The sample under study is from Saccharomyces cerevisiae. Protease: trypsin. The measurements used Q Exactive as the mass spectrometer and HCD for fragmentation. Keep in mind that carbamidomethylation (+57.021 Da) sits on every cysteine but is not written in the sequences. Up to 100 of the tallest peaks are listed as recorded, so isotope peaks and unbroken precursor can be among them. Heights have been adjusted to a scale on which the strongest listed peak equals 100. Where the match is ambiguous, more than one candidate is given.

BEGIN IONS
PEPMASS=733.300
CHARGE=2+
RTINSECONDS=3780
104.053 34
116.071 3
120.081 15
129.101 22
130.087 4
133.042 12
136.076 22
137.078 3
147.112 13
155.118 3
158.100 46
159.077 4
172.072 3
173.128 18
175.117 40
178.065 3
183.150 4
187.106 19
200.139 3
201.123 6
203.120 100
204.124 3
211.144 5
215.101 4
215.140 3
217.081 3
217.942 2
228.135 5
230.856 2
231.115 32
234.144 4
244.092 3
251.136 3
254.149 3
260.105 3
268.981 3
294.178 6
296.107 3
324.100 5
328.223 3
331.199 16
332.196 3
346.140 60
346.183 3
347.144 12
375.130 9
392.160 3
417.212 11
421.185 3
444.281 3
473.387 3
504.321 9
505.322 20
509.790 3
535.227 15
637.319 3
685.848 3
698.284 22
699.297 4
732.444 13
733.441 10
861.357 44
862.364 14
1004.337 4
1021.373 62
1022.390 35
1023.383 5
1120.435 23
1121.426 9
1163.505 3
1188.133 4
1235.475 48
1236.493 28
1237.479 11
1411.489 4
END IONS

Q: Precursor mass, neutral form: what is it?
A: Applying (m/z − 1.00728) × 2 yields 1464.585 Da.

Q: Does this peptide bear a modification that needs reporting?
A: Negative.

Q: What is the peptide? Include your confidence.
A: {"MVDVCYYNMDR": "very strong"}

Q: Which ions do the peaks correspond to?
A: 175.12 [y1+]; 421.19 [y3+]; 535.23 [y4+]; 698.28 [y5+]; 861.36 [y6+]; 1021.37 [y7+]; 1120.44 [y8+]; 1235.48 [y9+]; 231.12 [b2+]; 346.14 [b3+]; 1004.34 [y7-NH3+]; 203.12 [a2+]; 187.11 [internal VD-CO]; 215.10 [internal VD]; 260.11 [internal VC]; 296.11 [internal CY-CO]; 324.10 [internal CY]; 375.13 [internal DVC]; 104.05 [immonium M]; 133.04 [immonium C(cam)]; 136.08 [immonium Y]; 137.08 [immonium Y 13C]; 204.12 [a2+ 13C]; 347.14 [b3+ 13C]; 862.36 [y6+ 13C]

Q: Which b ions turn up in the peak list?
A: b2 and b3.

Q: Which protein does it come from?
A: ADP-ribosylation factor guanine nucleotide-exchange factor SEC7 (SEC7, P11075), residues 1318 to 1328.